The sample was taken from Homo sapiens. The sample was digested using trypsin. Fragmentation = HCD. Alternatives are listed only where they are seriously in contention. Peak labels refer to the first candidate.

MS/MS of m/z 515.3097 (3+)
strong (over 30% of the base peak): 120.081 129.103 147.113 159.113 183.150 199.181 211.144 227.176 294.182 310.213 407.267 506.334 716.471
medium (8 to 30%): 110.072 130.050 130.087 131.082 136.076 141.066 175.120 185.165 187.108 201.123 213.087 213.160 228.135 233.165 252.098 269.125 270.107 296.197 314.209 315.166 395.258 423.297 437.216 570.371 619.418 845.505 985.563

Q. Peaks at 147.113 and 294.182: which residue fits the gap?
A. It works out to 147.069, which fits phenylalanine (F) (residue mass 147.068).

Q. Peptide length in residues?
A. 14 residues.

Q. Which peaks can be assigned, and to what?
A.
147.113 y1+ +K
294.182 y2+ +F
407.267 y3+ +L
506.334 y4+ +V
619.418 y5+ +L
310.213 y5++
716.471 y6+ +P
227.176 b2+ +IL
314.209 b3+ +S
129.103 y1-H2O+
130.087 y1-NH3+
296.197 b3-H2O+
199.181 a2+
159.113 int(SV-CO)
183.150 int(PL-CO)
185.165 int(LV-CO)
187.108 int(SV)
201.123 int(LS)
211.144 int(PL)
213.160 int(LV)
228.135 int(VQ)
315.166 int(SVQ)
423.297 int(PLVL)
120.081 immonium F

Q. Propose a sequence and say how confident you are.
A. ILSVQGTEPLVLFK (0.99)

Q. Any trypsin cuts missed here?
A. Missed cleavages: none.

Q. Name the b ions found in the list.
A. b2 and b3.